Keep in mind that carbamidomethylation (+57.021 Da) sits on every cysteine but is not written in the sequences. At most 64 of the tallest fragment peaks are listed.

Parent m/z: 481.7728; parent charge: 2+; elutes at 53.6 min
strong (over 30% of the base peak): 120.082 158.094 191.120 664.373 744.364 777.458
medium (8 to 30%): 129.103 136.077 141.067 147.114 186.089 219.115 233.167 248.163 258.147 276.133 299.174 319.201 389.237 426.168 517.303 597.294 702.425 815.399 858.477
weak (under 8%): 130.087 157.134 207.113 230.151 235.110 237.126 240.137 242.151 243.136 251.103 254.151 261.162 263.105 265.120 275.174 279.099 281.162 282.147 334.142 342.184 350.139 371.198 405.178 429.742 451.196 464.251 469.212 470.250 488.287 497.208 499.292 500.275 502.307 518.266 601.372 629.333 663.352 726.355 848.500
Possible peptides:
#1 NAIFQLEK, 99%
Chemical formula: C44H71N11O13
Monoisotopic mass: 961.5233 Da
Bonds covered: 5 of 7
Organism: Homo sapiens
Precursor neutral mass: 961.531 Da
Order not fixed by the main ion series: Q5-E7
What each peak is:
120.08 → immonium F
664.37 → y5
158.09 → a2
777.46 → y6
186.09 → b2
147.11 → y1
233.17 → internal-IF-CO
299.17 → b3
129.10 → y1-H2O
258.15 → y2-H2O
517.30 → y4
500.28 → y4-NH3
261.16 → internal-IF
499.29 → y4-H2O
848.50 → y7
130.09 → y1-NH3
282.15 → b3-NH3
371.20 → internal-QLE
518.27 → internal-FQLE
243.14 → internal-LE
242.15 → internal-QL
281.16 → b3-H2O
502.31 → internal-IFQL

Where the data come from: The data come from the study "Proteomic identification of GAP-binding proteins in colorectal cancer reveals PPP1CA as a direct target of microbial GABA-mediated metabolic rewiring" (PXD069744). Organism: Homo sapiens. RKO lysates incubated with GAP or DMSO (DARTS), SDS-PAGE, in-gel reduction, alkylation and trypsin digestion; nanoLC C18 30-min gradient, data-dependent MS/MS on Orbitrap, label-free. Experimental condition: strain: RKO; material: cell lysate; health: colorectal cancer; treatment: vehicle (DMSO). Protein digestion was performed with trypsin. Mass spectrometer: Orbitrap Fusion Lumos. Fragmentation method: HCD.